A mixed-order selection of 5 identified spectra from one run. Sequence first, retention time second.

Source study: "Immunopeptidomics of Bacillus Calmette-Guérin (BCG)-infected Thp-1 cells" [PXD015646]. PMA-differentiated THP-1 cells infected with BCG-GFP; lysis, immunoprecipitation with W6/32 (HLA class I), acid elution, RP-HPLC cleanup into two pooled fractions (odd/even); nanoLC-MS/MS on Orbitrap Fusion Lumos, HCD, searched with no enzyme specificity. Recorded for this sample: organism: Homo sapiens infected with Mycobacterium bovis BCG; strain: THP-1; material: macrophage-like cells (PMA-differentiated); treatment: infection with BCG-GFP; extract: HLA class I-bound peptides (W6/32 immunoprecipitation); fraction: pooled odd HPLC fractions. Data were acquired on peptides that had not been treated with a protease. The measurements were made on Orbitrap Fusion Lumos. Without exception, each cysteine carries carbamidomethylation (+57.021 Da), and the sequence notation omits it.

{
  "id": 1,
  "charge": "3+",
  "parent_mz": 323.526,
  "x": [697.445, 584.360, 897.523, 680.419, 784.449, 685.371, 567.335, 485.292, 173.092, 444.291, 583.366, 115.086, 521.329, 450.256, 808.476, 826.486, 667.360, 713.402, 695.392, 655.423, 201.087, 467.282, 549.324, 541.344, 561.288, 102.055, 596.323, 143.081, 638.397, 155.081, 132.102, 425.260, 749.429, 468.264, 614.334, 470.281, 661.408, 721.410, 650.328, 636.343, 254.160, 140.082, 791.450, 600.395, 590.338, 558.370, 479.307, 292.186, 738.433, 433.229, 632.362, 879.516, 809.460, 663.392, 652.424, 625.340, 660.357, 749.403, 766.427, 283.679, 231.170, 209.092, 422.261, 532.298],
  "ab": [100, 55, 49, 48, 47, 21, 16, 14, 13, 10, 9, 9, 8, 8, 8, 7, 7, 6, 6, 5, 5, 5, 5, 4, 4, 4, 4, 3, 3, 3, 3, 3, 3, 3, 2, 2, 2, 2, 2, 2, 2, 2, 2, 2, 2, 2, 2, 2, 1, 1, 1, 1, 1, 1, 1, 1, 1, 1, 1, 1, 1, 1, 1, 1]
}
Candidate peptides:
#1 AEAPRGRVL | confident
Peaks accounted for: 102.055 is imm. E; 132.102 is y1; 173.092 is a2; 201.087 is b2; 231.170 is y2; 254.160 is int(PR); 292.186 is y5-17^2; 444.291 is y4; 467.282 is int(PRGR); 583.366 is y5-17; 600.395 is y5; 680.419 is y6-17; 697.445 is y6; 879.516 is y8-18; 897.523 is y8
RT: 27.7 min

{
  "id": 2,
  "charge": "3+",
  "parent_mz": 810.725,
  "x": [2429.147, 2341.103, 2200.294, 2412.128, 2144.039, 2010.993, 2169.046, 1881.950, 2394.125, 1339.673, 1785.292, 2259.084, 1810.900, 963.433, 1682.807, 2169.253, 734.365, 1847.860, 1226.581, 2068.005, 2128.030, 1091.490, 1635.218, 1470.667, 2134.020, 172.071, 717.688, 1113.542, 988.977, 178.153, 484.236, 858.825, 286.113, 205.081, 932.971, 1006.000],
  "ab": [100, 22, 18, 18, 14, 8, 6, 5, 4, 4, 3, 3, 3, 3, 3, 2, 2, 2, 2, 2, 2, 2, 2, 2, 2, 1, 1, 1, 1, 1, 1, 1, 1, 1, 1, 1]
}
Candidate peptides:
#1 GNNPAKNRDASTLQSQKAEGTGDA | confident
Peaks accounted for: 172.071 is b2; 205.081 is y2; 286.113 is b3; 484.236 is b9^2; 734.365 is b14^2; 932.971 is b18-17^2; 963.433 is y10; 988.977 is y19^2; 1006.000 is b19^2; 1091.490 is y11; 1113.542 is b22^2; 1226.581 is b12; 1339.673 is b13; 1682.807 is b16; 1810.900 is b17; 1881.950 is b18; 2010.993 is b19; 2068.005 is b20; 2128.030 is y21-17; 2169.046 is b21; 2259.084 is y22; 2341.103 is b23
RT: 27.0 min

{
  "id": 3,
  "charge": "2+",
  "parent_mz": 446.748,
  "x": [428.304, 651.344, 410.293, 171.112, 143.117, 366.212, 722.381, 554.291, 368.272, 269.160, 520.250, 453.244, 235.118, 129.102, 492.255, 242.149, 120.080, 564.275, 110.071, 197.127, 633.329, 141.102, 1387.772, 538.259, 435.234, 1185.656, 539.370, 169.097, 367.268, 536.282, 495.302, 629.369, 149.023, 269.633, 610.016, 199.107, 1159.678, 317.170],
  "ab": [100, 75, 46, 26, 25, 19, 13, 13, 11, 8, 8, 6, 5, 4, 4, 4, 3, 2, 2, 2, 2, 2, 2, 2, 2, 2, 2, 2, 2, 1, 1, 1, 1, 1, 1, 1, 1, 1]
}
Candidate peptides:
#1 GLAPTSPHL | confident
Peaks accounted for: 110.071 is imm. H; 141.102 is int(AP-28); 143.117 is a2; 169.097 is int(AP); 171.112 is b2; 199.107 is int(PT); 235.118 is int(PH); 242.149 is b3; 269.160 is y2; 317.170 is y6-18^2; 366.212 is y3; 435.234 is y4-18; 453.244 is y4; 520.250 is int(PTSPH); 536.282 is y5-18; 554.291 is y5; 633.329 is y6-18; 651.344 is y6; 722.381 is y7
RT: 47.2 min

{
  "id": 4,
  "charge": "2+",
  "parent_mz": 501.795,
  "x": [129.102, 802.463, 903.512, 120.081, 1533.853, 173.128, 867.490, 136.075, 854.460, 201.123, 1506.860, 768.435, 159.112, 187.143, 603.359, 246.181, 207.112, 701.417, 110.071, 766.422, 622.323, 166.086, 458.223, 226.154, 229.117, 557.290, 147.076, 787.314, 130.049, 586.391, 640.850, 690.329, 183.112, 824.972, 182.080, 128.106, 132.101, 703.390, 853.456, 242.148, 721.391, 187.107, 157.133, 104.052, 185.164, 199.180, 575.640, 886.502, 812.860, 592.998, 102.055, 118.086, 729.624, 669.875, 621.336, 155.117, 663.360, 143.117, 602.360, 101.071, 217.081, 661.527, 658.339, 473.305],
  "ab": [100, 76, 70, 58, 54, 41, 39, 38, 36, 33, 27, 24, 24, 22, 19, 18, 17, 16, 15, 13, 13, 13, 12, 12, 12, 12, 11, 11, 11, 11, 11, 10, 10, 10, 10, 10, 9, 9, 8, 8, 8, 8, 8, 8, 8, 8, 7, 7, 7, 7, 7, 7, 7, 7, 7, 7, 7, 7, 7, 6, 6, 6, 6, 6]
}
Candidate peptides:
#1 VTTDIQVKV | confident
Peaks accounted for: 101.071 is imm. Q; 118.086 is y1; 173.128 is a2; 183.112 is b2-18; 201.123 is b2; 246.181 is y2; 458.223 is int(TDIQ); 473.305 is y4; 586.391 is y5; 658.339 is b6; 701.417 is y6; 802.463 is y7; 867.490 is b8-18; 903.512 is y8
RT: 50.5 min

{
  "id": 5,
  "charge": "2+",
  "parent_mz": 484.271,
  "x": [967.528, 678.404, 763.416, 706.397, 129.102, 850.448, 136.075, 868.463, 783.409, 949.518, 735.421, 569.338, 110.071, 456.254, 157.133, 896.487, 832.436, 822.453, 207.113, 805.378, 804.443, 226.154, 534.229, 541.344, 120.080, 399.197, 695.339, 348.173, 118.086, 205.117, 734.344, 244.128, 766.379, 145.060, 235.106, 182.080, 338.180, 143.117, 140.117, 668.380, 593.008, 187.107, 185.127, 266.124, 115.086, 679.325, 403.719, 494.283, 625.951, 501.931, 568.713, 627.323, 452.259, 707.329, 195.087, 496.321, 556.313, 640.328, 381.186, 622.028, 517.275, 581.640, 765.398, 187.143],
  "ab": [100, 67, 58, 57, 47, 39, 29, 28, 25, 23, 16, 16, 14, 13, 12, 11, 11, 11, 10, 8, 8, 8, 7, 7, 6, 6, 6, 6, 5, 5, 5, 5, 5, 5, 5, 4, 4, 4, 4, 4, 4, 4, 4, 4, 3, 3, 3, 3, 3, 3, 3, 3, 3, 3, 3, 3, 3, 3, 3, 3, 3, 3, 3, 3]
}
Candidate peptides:
#1 ALDRIHGSV | confident
Peaks accounted for: 110.071 is imm. H; 118.086 is y1; 157.133 is a2; 185.127 is b2; 187.107 is y2-18; 205.117 is y2; 244.128 is y3-18; 381.186 is y4-18; 399.197 is y4; 456.254 is b4; 541.344 is a5; 569.338 is b5; 668.380 is y6; 678.404 is a6; 706.397 is b6; 735.421 is a7; 763.416 is b7; 765.398 is y7-18; 766.379 is y7-17; 783.409 is y7; 822.453 is a8; 832.436 is b8-18; 850.448 is b8; 896.487 is y8; 967.528 is precursor
RT: 31.9 min